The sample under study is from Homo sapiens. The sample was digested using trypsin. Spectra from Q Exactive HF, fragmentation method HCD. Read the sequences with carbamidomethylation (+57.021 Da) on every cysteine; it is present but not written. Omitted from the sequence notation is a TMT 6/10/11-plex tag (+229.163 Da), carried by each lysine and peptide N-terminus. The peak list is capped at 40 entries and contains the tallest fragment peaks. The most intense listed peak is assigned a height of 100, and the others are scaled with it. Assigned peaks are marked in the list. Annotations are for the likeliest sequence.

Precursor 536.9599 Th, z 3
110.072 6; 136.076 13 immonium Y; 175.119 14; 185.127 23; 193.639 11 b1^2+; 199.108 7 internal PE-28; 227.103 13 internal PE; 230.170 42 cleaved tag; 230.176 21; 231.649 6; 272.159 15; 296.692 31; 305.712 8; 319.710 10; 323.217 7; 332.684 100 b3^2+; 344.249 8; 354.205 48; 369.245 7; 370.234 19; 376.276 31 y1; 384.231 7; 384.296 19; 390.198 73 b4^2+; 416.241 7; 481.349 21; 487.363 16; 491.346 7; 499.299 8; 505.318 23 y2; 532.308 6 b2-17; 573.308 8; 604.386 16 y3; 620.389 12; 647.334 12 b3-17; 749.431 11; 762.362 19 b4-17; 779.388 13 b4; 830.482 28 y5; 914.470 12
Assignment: RYDDPEVQ[+0.9840]K, probability 99%
Modified residues: deamidation on Q8
Mass error: +1.1 ppm
Matched intensity: 54%
Backbone bonds with an ion: 6 of 8
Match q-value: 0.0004
Source protein: Stress-70 protein, mitochondrial (HSPA9, P38646)
Residues: 127-135
Taxon: Homo sapiens
Order not fixed by the main ion series: Y2-D3, P5-E6